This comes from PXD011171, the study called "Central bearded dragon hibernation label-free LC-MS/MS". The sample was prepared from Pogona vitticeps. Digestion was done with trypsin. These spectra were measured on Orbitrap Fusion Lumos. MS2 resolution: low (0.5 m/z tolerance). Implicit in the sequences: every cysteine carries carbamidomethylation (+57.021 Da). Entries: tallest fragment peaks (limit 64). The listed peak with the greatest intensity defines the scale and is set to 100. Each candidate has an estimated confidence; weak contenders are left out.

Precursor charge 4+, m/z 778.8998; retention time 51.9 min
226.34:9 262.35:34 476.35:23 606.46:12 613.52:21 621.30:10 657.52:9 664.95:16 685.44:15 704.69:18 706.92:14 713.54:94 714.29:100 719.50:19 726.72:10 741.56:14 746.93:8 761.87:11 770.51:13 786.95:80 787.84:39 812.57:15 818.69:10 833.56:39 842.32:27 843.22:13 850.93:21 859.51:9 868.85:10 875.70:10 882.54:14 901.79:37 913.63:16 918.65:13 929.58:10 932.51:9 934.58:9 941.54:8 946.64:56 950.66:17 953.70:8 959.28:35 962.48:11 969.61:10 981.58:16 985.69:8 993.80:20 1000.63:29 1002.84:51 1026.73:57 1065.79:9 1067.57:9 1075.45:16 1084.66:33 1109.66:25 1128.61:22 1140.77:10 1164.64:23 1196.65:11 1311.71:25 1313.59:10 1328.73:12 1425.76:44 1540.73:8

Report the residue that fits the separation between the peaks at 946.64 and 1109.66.
Gap: 163.02 | Match: tyrosine (Y) | Residue mass: 163.06

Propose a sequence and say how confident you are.
KVPQGPPEIYSDTQFPSLQSTAKHVDSR (confidence 0.99)

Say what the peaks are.
y_2+ +SR 262.35; y_4+ +VD 476.35; y_5+ +H 613.52; y_6+ +K 741.56; y_7+ +A 812.57; y_8+ +T 913.63; y_9+ +S 1000.63; y_10+ +Q 1128.61; y_12+ +SL 1328.73; y_12++ 664.95; y_13+ +P 1425.76; y_13++ 713.54; y_14++ +F 786.95; y_15++ +Q 850.93; y_16++ +T 901.79; y_17++ +D 959.28; y_18++ +S 1002.84; y_20++ +IY 1140.77; y_23+++ +PPE 868.85; b_8+ 833.56; b_9+ +I 946.64; b_10+ +Y 1109.66; b_12+ +SD 1311.71; b_13++ +T 706.92; b_14+ +Q 1540.73; b_9-NH3+ 929.58; a_9+ 918.65

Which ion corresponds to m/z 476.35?
The peak at m/z 476.35 is the ion y_4+, which here means the last 4 residues (VDSR), charge 1+.

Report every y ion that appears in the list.
y2, y4, y5, y6, y7, y8, y9, y10, y12, y13, y14, y15, y16, y17, y18, y20 and y23.

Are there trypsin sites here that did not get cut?
2 left uncut: after K1 and K23.